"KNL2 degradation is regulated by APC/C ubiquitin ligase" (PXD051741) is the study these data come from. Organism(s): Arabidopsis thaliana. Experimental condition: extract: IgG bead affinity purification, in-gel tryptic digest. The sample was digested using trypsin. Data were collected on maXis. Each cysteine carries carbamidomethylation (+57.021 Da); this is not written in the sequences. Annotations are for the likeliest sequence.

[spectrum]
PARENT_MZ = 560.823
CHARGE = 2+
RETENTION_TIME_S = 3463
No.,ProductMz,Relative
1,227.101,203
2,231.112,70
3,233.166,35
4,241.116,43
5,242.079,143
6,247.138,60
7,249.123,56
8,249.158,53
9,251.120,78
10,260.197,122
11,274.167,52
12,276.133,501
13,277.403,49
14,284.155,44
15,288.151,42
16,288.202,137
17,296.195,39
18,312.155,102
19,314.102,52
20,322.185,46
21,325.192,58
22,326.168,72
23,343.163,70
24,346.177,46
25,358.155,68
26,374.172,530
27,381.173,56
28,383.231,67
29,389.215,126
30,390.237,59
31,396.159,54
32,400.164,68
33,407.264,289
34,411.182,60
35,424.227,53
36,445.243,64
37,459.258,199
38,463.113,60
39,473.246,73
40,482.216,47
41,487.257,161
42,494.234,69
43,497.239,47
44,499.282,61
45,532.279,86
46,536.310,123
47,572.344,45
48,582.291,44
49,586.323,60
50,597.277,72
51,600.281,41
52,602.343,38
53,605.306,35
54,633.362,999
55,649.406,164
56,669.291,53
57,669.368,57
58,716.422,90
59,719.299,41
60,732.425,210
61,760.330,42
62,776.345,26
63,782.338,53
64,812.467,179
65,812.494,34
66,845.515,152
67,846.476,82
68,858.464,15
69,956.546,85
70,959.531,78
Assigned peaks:
633.362	y5
374.172	internal PEF
276.133	b2
407.264	y3
732.425	y6
487.257	internal PEFL
845.515	y7
389.215	b3
536.310	y4
260.197	y2
956.546	y8-NH3
326.168	internal VPE
390.237	y3-NH3
Best match: FQLVPEFLK
Probability: 0.99
Calculated mass: 1119.6328 Da
Explained intensity: 47%
Bonds covered: 6 of 8
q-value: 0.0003
Organism: Arabidopsis thaliana
Measured neutral mass: 1119.631 Da
Residues the ladder does not order: F1-Q2, L8-K9